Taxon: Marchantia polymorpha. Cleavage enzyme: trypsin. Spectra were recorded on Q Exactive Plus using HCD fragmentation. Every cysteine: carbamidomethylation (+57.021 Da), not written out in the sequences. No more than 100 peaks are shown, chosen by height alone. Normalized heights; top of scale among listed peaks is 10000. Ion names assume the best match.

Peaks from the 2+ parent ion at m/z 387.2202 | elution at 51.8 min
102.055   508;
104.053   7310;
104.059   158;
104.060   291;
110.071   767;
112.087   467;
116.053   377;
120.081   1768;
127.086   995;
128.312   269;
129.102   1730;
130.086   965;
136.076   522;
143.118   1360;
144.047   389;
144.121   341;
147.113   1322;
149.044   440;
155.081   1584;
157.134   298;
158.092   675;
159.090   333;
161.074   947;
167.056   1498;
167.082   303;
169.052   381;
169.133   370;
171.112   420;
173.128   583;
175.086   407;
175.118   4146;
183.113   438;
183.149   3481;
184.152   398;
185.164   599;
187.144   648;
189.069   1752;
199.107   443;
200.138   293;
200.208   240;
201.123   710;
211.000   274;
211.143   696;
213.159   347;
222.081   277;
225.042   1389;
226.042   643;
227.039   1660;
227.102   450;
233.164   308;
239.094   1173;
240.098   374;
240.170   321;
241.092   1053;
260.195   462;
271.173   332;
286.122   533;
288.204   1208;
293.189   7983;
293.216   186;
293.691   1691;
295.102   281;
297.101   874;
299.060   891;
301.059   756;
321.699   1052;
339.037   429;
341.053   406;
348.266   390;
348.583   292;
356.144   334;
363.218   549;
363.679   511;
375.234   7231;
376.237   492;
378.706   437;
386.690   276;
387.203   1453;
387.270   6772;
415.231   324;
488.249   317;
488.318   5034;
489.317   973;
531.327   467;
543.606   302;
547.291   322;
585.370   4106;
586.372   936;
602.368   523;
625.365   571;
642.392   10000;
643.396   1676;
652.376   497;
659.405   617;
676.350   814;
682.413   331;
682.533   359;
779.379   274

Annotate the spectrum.
175.118 y_1, 288.204 y_2, 375.234 y_3, 488.318 y_4, 585.370 y_5, 293.189 y_5²⁺, 642.392 y_6, 321.699 y_6²⁺, 189.069 b_2, 286.122 b_3, 158.092 y_1-NH3, 271.173 y_2-NH3, 625.365 y_6-NH3, 161.074 a_2, 378.706 precursor-NH3²⁺, 127.086 int(GP-CO), 155.081 int(GP), 173.128 int(IS-CO), 183.113 int(IS-H2O), 183.149 int(PI-CO), 201.123 int(IS), 211.143 int(PI), 104.053 Imm-M, 112.087 Imm-R-NH3, 184.152 int(PI-CO) 13C, 293.691 y_5²⁺ 13C, 376.237 y_3 13C, 489.317 y_4 13C, 586.372 y_5 13C, 643.396 y_6 13C

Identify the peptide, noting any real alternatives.
MGPISLR (99%)

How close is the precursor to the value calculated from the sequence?
That is an error of -0.9 ppm, since the calculated m/z is 387.2205.